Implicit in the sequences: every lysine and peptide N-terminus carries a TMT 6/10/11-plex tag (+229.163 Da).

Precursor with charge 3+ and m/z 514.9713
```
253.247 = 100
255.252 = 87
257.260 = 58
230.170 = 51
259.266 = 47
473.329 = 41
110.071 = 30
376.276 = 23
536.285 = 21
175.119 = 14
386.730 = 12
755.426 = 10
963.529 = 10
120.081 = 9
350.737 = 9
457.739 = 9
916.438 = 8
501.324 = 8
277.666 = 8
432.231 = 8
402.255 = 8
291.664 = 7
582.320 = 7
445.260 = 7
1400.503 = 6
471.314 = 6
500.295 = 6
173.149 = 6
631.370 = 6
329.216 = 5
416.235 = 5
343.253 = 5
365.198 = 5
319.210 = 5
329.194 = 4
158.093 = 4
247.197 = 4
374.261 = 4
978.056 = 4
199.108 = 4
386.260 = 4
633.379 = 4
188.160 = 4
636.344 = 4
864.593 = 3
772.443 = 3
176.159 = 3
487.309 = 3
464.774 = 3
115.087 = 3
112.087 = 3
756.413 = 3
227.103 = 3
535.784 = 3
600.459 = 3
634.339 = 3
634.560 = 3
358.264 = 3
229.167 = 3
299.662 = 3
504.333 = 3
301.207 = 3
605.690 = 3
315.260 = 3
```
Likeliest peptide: ATVRDPSNPK
Match probability: 0.99
Calculated monoisotopic mass: 1541.8931 Da
Error: -0.7 ppm
Explained intensity: 24%
Bonds covered: 7 of 9
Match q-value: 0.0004
Protein's organism: Pisum sativum
Stretches of unproven order: P6-N8
Ions assigned:
| m/z | ion |
|---|---|
| 376.276 | y1 |
| 473.329 | y2 |
| 301.207 | b1 |
| 402.255 | b2 |
| 501.324 | b3 |
| 329.216 | b4++ |
| 386.730 | b5++ |
| 358.264 | y1-H2O |
| 329.194 | y4-NH3++ |
| 755.426 | b5-NH3 |
| 374.261 | a2 |
| 112.087 | imm. R-NH3 |
| 230.170 | intact tag |

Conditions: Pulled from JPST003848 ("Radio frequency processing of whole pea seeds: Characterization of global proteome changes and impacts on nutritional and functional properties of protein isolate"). This sample is of Lathyrus oleraceus subsp. oleraceus origin. Proteins were cut into peptides with trypsin. The peptides were measured on Q Exactive.